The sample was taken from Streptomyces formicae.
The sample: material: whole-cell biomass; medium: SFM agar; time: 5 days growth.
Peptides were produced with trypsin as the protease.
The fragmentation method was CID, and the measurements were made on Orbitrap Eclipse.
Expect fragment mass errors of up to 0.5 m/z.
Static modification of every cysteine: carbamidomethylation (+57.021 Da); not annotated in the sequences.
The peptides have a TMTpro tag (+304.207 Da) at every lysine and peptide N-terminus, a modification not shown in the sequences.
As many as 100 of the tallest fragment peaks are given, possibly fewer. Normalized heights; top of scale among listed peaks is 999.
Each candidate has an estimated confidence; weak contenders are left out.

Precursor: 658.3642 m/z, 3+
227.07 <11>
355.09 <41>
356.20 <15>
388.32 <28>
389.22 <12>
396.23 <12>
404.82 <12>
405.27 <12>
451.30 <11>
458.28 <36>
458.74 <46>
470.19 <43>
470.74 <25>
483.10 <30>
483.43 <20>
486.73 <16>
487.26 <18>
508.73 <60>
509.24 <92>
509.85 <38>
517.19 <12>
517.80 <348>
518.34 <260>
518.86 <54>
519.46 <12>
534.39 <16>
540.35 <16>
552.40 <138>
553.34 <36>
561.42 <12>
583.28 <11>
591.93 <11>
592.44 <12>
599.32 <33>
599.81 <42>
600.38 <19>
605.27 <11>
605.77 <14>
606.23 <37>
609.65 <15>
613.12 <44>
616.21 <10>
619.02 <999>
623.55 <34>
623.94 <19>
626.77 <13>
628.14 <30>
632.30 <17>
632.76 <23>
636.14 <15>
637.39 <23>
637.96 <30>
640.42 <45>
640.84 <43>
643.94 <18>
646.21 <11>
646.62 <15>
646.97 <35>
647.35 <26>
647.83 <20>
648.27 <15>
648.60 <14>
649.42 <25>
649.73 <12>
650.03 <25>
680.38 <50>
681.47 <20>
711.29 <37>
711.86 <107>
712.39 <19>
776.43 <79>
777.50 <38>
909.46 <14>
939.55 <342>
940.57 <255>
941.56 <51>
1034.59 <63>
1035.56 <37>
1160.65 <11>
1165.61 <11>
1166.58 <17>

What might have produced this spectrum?
  LTEQYPEQQKT [near certain, 99%]

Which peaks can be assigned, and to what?
470.19 b5++; 509.24 y6-NH3++ or y6-H2O++; 517.80 y6++; 552.40 y2+; 553.34 y2+ iso1; 599.32 y7++; 647.35 b8++; 680.38 y3+; 681.47 y3+ iso1; 711.86 b9++; 776.43 b4+; 777.50 b4+ iso1; 939.55 b5+; 940.57 b5+ iso1; 1034.59 y6+; 1035.56 y6+ iso1

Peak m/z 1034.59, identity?
The identity of the m/z 1034.59 peak is y6+: the last 6 residues (PEQQKT), charge 1+.